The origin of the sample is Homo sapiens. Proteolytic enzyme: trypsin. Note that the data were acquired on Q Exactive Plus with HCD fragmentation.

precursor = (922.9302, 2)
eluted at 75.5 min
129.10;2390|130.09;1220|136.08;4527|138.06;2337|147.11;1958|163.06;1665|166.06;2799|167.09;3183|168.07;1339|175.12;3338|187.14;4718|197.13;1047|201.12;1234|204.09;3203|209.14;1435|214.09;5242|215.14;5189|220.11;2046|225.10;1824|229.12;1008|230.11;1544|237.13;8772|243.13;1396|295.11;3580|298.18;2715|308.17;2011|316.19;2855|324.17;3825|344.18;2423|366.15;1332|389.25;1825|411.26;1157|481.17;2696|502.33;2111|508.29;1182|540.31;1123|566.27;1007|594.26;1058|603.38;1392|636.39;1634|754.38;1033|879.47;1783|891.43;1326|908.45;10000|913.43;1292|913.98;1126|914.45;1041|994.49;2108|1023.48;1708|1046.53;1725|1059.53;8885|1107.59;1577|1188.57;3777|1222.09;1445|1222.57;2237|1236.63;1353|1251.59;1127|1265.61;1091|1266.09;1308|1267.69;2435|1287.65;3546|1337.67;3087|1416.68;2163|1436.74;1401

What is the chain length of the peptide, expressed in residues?
The peptide has 16 residues.

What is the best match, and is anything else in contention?
FM(+15.99)ADIDLDPGC(+47.98)TLNKK (0.90)

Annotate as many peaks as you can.
mz,ion
129.10,y1-H2O
130.09,y1-NH3
147.11,y1
295.11,b2
366.15,b3
389.25,y3
481.17,b4
502.33,y4
566.27,a5
594.26,b5
603.38,y5
754.38,y6
891.43,y8-NH3
908.45,y8
1023.48,y9
1251.59,y11